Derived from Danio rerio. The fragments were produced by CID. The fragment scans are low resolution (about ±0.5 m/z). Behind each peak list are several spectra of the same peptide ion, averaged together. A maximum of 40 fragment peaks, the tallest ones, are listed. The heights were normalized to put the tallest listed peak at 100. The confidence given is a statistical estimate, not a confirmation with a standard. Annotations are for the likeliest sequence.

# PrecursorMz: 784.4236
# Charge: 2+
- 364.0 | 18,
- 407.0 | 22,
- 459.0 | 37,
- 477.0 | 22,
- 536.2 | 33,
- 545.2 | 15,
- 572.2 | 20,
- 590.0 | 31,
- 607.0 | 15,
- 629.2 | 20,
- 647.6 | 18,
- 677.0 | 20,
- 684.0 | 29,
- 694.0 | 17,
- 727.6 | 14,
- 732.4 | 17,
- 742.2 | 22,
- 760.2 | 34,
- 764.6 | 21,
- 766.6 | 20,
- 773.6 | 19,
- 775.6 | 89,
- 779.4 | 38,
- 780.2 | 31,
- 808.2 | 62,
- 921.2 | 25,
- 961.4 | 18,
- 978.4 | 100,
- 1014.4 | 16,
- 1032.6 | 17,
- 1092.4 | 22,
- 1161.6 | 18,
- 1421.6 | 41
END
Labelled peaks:
407.0: y3
536.2: y4
607.0: y5
694.0: y6
808.2: y7
921.2: y8
978.4: y9
727.6: y13(2+)
364.0: b3
477.0: b4
590.0: b5
760.2: b7
961.4: b9
1032.6: b10
1161.6: b11
1421.6: b13
677.0: y6-NH3
459.0: b4-H2O
572.2: b5-H2O
629.2: b6-H2O
742.2: b7-H2O
1014.4: b10-H2O
775.6: p-H2O(2+)
Candidates, best first:
#1 ISYLLGLNSAEM[Oxidation]LK [99%]
Mods: oxidation on M12; Monoisotopic mass: 1566.8327 Da; Matched intensity: 76%